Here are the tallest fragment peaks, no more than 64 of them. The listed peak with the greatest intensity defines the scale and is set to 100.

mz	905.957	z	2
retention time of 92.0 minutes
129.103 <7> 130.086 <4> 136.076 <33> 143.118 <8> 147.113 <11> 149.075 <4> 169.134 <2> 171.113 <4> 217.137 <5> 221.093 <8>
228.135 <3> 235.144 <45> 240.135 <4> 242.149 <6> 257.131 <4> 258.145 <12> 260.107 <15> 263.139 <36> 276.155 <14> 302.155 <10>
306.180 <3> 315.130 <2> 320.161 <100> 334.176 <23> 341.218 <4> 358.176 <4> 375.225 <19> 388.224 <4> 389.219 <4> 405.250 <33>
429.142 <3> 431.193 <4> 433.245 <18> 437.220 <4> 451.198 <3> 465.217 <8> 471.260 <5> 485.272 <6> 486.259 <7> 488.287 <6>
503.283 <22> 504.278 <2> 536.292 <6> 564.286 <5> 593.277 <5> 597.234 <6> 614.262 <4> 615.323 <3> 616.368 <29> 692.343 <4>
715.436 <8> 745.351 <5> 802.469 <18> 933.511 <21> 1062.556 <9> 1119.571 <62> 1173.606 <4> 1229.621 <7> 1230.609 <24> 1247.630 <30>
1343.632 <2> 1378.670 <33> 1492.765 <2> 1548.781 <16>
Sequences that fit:
1. VYGLMQGEMSVLQVEK (99%)
Modifications: none
Elemental formula: C79H131N19O25S2
Share of listed intensity explained: 89%
Source protein: Lon protease (lon, A1B832)
Protein positions: 194-209
Observed mass: 1809.899 Da
What each peak is: y1 147.113, y2 276.155, y3 375.225, y4 503.283, y5 616.368, y6 715.436, y7 802.469, y8 933.511, y9 1062.556, y10 1119.571, y11 1247.630, y12 1378.670, y14 1548.781, b2 263.139, b3 320.161, b4 433.245, b5 564.286, b6 692.343, y1-18 129.103, y1-17 130.086, y2-18 258.145, y4-18 485.272, y4-17 486.259, y11-18 1229.621, y11-17 1230.609, a2 235.144, a4 405.250, a5 536.292, internal GL-28 143.118, internal GL 171.113, internal YG 221.093, internal QV 228.135, internal LQ 242.149, internal MQ 260.107, internal GLM 302.155, internal QGE 315.130, internal YGL 334.176, internal VLQ 341.218, internal YGLM 465.217, immonium Y 136.076

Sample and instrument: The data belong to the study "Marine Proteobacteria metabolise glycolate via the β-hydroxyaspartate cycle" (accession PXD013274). Organism of origin: Paracoccus denitrificans PD1222. Conditions of this sample: strain: PD1222; material: cells; time: mid-exponential phase; extract: SDS lysate, tryptic peptides (SP3). Digestion of the proteins employed trypsin. Measured on Q Exactive.